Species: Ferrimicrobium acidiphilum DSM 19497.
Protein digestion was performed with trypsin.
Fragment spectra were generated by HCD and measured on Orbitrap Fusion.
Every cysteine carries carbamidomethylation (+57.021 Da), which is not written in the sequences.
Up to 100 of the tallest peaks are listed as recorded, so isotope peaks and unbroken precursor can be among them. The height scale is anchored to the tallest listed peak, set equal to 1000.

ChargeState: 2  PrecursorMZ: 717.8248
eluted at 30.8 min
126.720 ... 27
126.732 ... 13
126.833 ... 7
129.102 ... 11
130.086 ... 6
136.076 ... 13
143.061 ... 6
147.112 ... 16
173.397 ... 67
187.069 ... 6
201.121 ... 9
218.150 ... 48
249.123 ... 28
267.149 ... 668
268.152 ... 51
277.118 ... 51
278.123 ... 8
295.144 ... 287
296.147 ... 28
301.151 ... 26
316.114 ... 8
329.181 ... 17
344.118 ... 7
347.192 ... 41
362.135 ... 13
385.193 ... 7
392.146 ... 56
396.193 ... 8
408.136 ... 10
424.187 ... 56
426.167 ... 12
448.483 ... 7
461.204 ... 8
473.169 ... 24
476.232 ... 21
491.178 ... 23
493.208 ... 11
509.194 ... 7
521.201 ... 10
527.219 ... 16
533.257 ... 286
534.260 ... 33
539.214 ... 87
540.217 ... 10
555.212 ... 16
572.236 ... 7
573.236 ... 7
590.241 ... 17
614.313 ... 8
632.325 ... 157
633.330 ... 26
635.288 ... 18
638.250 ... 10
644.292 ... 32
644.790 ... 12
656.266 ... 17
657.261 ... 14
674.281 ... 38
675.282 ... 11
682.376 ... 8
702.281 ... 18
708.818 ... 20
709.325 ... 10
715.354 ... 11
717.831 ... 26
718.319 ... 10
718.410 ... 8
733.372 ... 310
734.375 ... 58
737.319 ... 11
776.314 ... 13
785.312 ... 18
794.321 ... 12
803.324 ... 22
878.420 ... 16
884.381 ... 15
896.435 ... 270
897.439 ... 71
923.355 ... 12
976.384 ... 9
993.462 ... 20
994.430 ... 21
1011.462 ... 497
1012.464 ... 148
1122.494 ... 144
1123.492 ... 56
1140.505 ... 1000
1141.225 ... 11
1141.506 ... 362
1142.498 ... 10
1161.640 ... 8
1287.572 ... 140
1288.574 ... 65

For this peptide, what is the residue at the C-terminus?
K = lysine.

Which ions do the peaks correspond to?
147.112 -> y1 +K; 218.150 -> y2 +A; 347.192 -> y3 +E; 476.232 -> y4 +E; 533.257 -> y5 +G; 632.325 -> y6 +V; 733.372 -> y7 +T; 896.435 -> y8 +Y; 1011.462 -> y9 +D; 1140.505 -> y10 +E; 1287.572 -> y11 +F; 644.292 -> y11(2+); 295.144 -> b2 +FF; 424.187 -> b3 +E; 539.214 -> b4 +D; 702.281 -> b5 +Y; 803.324 -> b6 +T; 129.102 -> y1-H2O; 130.086 -> y1-NH3; 201.121 -> y2-NH3; 329.181 -> y3-H2O; 614.313 -> y6-H2O; 878.420 -> y8-H2O; 994.430 -> y9-NH3; 1122.494 -> y10-H2O; 635.288 -> y11-H2O(2+); 521.201 -> b4-H2O; 785.312 -> b6-H2O; 884.381 -> b7-H2O; 267.149 -> a2; 396.193 -> a3; 674.281 -> a5; 708.818 -> parent-H2O(2+); 187.069 -> internal-GE; 249.123 -> internal-FE-CO; 277.118 -> internal-FE; 316.114 -> internal-GEE; 392.146 -> internal-FED; 555.212 -> internal-FEDY; 136.076 -> Y immonium; 268.152 -> a2+i; 278.123 -> internal-FE+i; 296.147 -> b2+i; 534.260 -> y5+i; 540.217 -> b4+i; 633.330 -> y6+i; 644.790 -> y11(2+)+i; 675.282 -> a5+i; 709.325 -> parent-H2O(2+)+i; 734.375 -> y7+i; 897.439 -> y8+i; 1012.464 -> y9+i; 1123.492 -> y10-H2O+i; 1141.506 -> y10+i; 1288.574 -> y11+i

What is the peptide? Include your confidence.
FFEDYTVGEEAK (confidence 99%)